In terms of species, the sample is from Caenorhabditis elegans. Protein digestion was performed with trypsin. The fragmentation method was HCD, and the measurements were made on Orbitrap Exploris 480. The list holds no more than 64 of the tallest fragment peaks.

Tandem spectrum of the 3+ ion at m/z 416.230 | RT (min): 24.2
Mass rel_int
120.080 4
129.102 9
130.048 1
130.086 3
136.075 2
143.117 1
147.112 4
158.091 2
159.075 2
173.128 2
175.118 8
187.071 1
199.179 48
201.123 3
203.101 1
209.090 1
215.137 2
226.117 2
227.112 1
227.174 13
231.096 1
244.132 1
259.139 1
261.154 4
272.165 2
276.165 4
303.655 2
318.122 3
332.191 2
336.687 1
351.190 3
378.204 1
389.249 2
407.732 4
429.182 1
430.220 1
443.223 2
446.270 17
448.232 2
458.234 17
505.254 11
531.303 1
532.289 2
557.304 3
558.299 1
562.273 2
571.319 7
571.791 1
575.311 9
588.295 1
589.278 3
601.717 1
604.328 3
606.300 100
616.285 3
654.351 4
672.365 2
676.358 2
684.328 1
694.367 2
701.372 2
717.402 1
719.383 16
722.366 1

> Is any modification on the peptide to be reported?
No reportable modification.

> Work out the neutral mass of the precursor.
That works out to 1245.668 Da: (m/z − 1.00728) × 3.

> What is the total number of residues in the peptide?
Residue count: 11.

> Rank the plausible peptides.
{"SRVDITEGITR": "99%"}

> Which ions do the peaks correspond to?
158.091 y1-NH3+; 175.118 y1+; 227.112 b2-NH3+; 259.139 y2-NH3+; 276.165 y2+; 336.687 b6++; 389.249 y3+; 446.270 y4+; 458.234 b4+; 557.304 y5-H2O+; 571.319 b5+; 575.311 y5+; 654.351 b6-H2O+; 672.365 b6+; 676.358 y6+

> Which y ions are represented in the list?
y1, y2, y3, y4, y5 and y6.

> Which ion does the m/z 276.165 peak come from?
m/z 276.165 is y2+: the last 2 residues (TR), charge 1+.

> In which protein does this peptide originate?
60S ribosomal export protein NMD3 (CELE_T25G3.3, Q22792), residues 36 to 46.